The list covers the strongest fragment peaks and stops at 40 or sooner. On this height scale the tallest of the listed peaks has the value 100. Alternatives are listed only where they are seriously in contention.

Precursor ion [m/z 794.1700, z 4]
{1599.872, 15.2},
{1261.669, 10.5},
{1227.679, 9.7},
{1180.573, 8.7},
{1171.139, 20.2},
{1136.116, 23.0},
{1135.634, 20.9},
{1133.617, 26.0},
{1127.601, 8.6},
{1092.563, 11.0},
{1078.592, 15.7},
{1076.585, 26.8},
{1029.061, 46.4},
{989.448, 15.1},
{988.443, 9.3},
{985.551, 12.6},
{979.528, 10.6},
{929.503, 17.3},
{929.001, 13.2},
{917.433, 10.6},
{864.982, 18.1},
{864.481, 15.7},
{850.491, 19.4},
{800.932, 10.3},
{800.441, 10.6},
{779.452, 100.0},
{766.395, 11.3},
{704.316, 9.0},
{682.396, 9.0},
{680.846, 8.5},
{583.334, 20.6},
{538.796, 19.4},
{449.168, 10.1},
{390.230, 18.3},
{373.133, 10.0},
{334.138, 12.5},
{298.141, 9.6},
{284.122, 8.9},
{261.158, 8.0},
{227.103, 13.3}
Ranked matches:
* SIFGEDALANVSIEKPIQQGPEAPVTGHIR - secure, 99%
Formula: C140H225N39O45
Calculated mass: 3172.6517 Da
Error: -0.2 ppm
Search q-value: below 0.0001
Protein: Coatomer subunit beta (COPB1, A0JN39)
Position in protein: 899-928
Organism: Bos taurus
Order not fixed by the main ion series: S1-A7, P16-Q18, T26-R30
Labelled peaks: y_5 = 583.334, y_6 = 682.396, y_7 = 779.452, y_7(2+) = 390.230, y_8 = 850.491, y_9 = 979.528, y_10 = 1076.585, y_10(2+) = 538.796, y_11 = 1133.617, y_12 = 1261.669, y_15 = 1599.872, y_15(2+) = 800.441, y_16(2+) = 864.481, y_17(2+) = 929.001, y_18(2+) = 985.551, y_19(2+) = 1029.061, y_20(2+) = 1078.592, y_21(2+) = 1135.634, y_22(2+) = 1171.139, y_23(2+) = 1227.679, int. PE = 227.103, int. IF = 261.158, int. GPE = 284.122, int. PEA = 298.141, int. FGE = 334.138, int. GEDA = 373.133, int. FGED = 449.168, y_16(2+) 13C = 864.982, y_17(2+) 13C = 929.503

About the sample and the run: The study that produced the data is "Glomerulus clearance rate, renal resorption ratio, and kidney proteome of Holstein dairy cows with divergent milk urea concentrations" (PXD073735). Source organism: Bos taurus. Sample details: strain: German Holstein; material: kidney cortex and medulla; medium: total mixed ration, 15% crude protein. Digestion: trypsin. Mass spectrometer: Q Exactive HF.